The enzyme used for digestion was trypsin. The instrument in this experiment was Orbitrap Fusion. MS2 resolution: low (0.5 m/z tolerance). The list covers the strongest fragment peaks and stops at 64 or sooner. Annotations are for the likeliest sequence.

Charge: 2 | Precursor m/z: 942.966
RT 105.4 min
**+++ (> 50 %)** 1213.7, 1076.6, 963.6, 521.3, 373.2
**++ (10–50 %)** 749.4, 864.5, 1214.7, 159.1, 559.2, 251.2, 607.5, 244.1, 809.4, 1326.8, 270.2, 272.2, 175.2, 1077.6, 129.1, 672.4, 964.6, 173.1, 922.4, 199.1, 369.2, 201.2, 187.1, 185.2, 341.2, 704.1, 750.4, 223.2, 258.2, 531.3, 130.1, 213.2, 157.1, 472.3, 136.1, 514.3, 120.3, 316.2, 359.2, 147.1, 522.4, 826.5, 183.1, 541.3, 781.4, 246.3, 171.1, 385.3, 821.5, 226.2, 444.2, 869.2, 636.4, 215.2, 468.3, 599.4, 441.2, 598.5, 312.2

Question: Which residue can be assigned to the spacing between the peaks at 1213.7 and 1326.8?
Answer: The match is leucine or isoleucine (L/I): gap 113.1, residue mass 113.1.

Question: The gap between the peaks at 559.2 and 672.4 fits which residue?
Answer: A gap of 113.2 fits leucine or isoleucine (L/I), residue mass 113.1.

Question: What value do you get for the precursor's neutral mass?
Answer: The calculation (m/z − 1.00728) × 2 returns 1883.917 Da.

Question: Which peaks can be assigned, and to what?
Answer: 175.2 = y1 +R, 521.3 = y5, 636.4 = y6 +D, 749.4 = y7 +L, 864.5 = y8 +D, 963.6 = y9 +V, 1076.6 = y10 +L, 1213.7 = y11 +H, 607.5 = y11^2, 1326.8 = y12 +I, 821.5 = y14^2 +EW, 173.1 = b2 +DG, 244.1 = b3 +A, 373.2 = b4 +E, 559.2 = b5 +W, 672.4 = b6 +I, 809.4 = b7 +H, 922.4 = b8 +L, 157.1 = y1-18, 215.2 = y2-17, 226.2 = b3-18, 541.3 = b5-18, 531.3 = a5, 781.4 = a7, 120.3 = Imm-F, 159.1 = Imm-W, 522.4 = y5 13C, 750.4 = y7 13C, 964.6 = y9 13C, 1077.6 = y10 13C, 1214.7 = y11 13C

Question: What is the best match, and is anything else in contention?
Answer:
#1 DGAEWIHLVDLDAAFGR, probability 99%